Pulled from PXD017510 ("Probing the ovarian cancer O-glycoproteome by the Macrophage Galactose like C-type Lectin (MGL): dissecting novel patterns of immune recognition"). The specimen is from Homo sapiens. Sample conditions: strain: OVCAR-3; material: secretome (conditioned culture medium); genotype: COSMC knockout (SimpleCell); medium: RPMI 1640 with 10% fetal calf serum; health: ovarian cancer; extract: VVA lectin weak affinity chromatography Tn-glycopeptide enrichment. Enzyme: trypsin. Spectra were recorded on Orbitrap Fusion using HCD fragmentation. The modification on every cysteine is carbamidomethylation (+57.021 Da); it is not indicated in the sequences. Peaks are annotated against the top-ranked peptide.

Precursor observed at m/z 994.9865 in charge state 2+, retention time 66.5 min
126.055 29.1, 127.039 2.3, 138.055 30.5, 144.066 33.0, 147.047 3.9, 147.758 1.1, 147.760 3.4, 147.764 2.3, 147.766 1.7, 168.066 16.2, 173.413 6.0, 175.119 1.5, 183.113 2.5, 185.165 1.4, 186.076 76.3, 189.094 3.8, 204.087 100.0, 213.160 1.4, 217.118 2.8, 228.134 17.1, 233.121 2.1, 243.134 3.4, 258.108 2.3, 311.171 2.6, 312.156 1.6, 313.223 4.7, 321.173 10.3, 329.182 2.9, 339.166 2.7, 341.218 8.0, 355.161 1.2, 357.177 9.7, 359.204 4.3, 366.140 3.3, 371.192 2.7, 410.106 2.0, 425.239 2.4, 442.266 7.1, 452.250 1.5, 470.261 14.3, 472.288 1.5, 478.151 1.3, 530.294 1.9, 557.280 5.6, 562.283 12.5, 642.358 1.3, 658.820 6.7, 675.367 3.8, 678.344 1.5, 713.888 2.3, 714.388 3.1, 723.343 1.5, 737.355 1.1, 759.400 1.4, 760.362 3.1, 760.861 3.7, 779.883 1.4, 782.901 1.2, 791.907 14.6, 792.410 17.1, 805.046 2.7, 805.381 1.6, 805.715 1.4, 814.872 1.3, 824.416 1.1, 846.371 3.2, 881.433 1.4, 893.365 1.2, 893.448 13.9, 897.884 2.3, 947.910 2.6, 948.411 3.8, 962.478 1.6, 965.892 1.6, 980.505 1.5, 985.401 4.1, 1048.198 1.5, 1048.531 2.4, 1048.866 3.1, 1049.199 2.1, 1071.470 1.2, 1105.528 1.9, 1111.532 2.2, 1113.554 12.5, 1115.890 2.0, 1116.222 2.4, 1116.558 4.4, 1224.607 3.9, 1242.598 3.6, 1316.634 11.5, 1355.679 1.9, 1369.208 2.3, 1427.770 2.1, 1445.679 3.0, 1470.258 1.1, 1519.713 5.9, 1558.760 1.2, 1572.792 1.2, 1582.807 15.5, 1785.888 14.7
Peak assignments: b3 (228.13); b5 (470.26); y3 (562.28); b4 (341.22); a5 (442.27); y10 (1519.71); a4 (313.22); y4 (675.37); y10^2 M+1 (760.86); y10^2 (760.36); b5-H2O (452.25); y1 (175.12); b7-H2O (678.34); b9 (881.43); b8 (824.42)
Sequence: GAVIEPEQGT[HexNAc]ELPS[HexNAc]R (confidence 35%)